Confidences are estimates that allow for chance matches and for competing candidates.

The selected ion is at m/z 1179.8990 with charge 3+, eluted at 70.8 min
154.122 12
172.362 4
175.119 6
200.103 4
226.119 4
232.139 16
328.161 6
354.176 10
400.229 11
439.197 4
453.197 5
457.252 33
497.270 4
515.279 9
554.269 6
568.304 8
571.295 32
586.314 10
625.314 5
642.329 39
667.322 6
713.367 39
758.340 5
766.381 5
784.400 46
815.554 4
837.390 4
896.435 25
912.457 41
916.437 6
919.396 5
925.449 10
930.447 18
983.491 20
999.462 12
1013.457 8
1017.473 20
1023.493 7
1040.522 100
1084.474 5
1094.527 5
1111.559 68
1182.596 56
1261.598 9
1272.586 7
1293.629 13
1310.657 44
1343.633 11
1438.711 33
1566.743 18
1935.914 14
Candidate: TSGAK(but)ASEQSPSAAASTSGPQQQQAAGAQAAANGPAGR - 90%
Modified residues: butyrylation on K5; Calculated monoisotopic mass: 3536.6840 Da; Share of listed intensity explained: 90%; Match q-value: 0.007; Taxon: Chlamydomonas reinhardtii; Precursor neutral mass: 3536.675 Da; Residues whose order the peaks leave open: T1-K5, S7-Q9, P11-A13, A15-T17, S18-G19, P20-Q21, P35-A36
Identified fragments:
m/z 175.119: y1
m/z 200.103: int. QA
m/z 226.119: int. PQ
m/z 232.139: y2
m/z 328.161: int. QQA
m/z 354.176: int. PQQ
m/z 400.229: y4
m/z 457.252: y5
m/z 497.270: b5-H2O
m/z 515.279: b5
m/z 554.269: y6-NH3
m/z 568.304: b6-H2O
m/z 571.295: y6
m/z 586.314: b6
m/z 625.314: y7-NH3
m/z 642.329: y7
m/z 713.367: y8
m/z 784.400: y9
m/z 896.435: y19++
m/z 912.457: y10
m/z 916.437: y20-NH3++
m/z 930.447: b9
m/z 983.491: y11
m/z 999.462: b10-H2O
m/z 1017.473: b10
m/z 1023.493: y12-NH3
m/z 1040.522: y12
m/z 1094.527: y13-NH3
m/z 1111.559: y13
m/z 1182.596: y14
m/z 1272.586: b13
m/z 1293.629: y15-NH3
m/z 1310.657: y15
m/z 1343.633: b14
m/z 1438.711: y16
m/z 1566.743: y17
m/z 1935.914: y21

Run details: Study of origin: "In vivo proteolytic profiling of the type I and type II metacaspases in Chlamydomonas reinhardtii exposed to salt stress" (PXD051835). The material is from Chlamydomonas reinhardtii. Proteins were proteolysed with trypsin. Spectra from Q Exactive HF.